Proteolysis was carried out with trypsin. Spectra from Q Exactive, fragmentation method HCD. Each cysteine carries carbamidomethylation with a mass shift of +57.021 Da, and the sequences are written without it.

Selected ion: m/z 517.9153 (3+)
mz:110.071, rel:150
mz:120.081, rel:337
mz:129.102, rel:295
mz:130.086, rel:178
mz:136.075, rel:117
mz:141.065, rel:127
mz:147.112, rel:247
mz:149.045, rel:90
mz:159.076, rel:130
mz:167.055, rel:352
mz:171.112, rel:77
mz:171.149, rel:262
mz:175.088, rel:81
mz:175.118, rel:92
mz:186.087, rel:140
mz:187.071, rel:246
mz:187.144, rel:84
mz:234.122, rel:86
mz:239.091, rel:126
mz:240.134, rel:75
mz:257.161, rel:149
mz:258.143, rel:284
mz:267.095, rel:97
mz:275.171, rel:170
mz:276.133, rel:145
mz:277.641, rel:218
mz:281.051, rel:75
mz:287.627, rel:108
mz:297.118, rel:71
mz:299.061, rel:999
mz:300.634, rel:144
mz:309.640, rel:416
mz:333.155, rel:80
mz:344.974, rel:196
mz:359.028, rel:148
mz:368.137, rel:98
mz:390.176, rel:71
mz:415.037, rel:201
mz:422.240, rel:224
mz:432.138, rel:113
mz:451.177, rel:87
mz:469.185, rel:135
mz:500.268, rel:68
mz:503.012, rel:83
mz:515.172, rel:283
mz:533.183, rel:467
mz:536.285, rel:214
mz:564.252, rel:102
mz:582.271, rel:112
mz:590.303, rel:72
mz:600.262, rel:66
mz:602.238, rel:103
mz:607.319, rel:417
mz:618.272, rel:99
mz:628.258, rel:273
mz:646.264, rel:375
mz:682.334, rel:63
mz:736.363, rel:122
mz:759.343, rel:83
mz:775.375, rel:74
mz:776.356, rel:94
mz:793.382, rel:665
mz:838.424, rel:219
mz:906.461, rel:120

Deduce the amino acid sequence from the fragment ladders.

Precursor m/z 517.9153 at 3+ works out to 1550.724 Da neutral mass.

For the y series, read from the C-terminus and start from water plus a proton (19.018):
y1 147.112: +128.094 = K
y2 275.171: +128.059 = Q
y3 422.240: +147.069 = F
y4 536.285: +114.045 = N
y5 607.319: +71.034 = A
y6 736.363: +129.044 = E
y7 793.382: +57.019 = G
y8 906.461: +113.079 = L/I
From the last y ion to the intact peptide (MH+): 645.27 = a stretch of undetermined residues

We read the b series from the N-terminus, starting from a proton (1.007):
b? 432.138: +431.131 = a stretch of undetermined residues
b? 533.183: +101.045 = T
b? 646.264: +113.081 = L/I
b? 759.343: +113.079 = L/I

Together the steps give (431.131 Da)TLLGEANFQK, with each open stretch written as its mass. Any L could be I.

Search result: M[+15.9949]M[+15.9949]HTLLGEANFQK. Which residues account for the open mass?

431.131: M[+15.9949]M[+15.9949]H, 431.130 by calculation
Its calculated mass is 1550.722 Da, and the precursor gives 1550.724.

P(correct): 0.99
Peaks accounted for:
m/z 110.071: imm(H)
m/z 120.081: imm(F)
m/z 129.102: y1-H2O
m/z 130.086: y1-NH3
m/z 147.112: y1
m/z 159.076: int GE-CO
m/z 171.112: int LG
m/z 186.087: int AN
m/z 187.071: int GE
m/z 257.161: y2-H2O
m/z 258.143: y2-NH3
m/z 267.095: b4++
m/z 275.171: y2
m/z 276.133: int FQ
m/z 333.155: int ANF
m/z 368.137: b3-CH4SO
m/z 390.176: int NFQ
m/z 422.240: y3
m/z 432.138: b3
m/z 469.185: b4-CH4SO
m/z 515.172: b4-H2O
m/z 533.183: b4
m/z 536.285: y4
m/z 582.271: b5-CH4SO
m/z 607.319: y5
m/z 618.272: a5
m/z 628.258: b5-H2O
m/z 646.264: b5
m/z 736.363: y6
m/z 759.343: b6
m/z 775.375: y7-H2O
m/z 776.356: y7-NH3
m/z 793.382: y7
m/z 906.461: y8